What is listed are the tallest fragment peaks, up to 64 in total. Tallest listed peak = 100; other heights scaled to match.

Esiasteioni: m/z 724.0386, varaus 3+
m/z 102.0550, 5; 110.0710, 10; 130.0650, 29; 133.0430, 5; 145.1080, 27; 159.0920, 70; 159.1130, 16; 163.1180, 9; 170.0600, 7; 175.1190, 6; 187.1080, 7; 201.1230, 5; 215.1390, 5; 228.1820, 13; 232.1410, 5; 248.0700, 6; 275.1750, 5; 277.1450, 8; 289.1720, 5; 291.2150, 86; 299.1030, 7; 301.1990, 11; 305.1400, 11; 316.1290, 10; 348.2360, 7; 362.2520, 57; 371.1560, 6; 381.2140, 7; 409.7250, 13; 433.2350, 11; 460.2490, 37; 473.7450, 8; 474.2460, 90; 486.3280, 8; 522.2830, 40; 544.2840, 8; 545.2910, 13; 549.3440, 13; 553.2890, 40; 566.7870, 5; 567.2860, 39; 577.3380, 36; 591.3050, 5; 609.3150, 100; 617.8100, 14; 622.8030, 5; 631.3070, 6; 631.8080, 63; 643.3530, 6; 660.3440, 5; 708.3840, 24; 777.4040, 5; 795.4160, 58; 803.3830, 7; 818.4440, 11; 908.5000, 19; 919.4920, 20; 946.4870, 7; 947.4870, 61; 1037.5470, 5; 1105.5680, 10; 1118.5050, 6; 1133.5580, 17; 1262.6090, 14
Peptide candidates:
- (+144.10)-C(+57.02)K(+144.10)PSGEWEISVSC(+57.02)AK(+144.10) (99%)
Formula: C85[13C]9H152N23[15N]3O28S2
Precursor error: +0.7 ppm
Neutral mass: 2169.094 Da
Annotated peaks:
* 291.2150 = y1
* 362.2520 = y2
* 522.2830 = y3
* 609.3150 = y4
* 708.3840 = y5
* 795.4160 = y6
* 908.5000 = y7
* 1037.5470 = y8
* 305.1400 = b1
* 577.3380 = b2
* 289.1720 = b2^2+
* 381.2140 = b4^2+
* 818.4440 = b5
* 409.7250 = b5^2+
* 947.4870 = b6
* 474.2460 = b6^2+
* 1133.5580 = b7
* 567.2860 = b7^2+
* 1262.6090 = b8
* 631.8080 = b8^2+
* 591.3050 = y4-H2O
* 777.4040 = y6-H2O
* 622.8030 = b8-H2O^2+
* 277.1450 = a1
* 549.3440 = a2
* 919.4920 = a6
* 1105.5680 = a7
* 159.1130 = int(SV-CO)
* 187.1080 = int(SV)
* 201.1230 = int(IS)
* 248.0700 = int(SC(+57.02))
* 316.1290 = int(EW)
* 371.1560 = int(PSGE)
* 102.0550 = imm. E
* 133.0430 = imm. C(cam)
* 159.0920 = imm. W
* 145.1080 = whole tag

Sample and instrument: The analysed material came from Mus musculus. Sample conditions: material: sperm; itraq mix: Cmtm4 knockout and wild type. Digested with trypsin. Spectra were acquired on Q Exactive.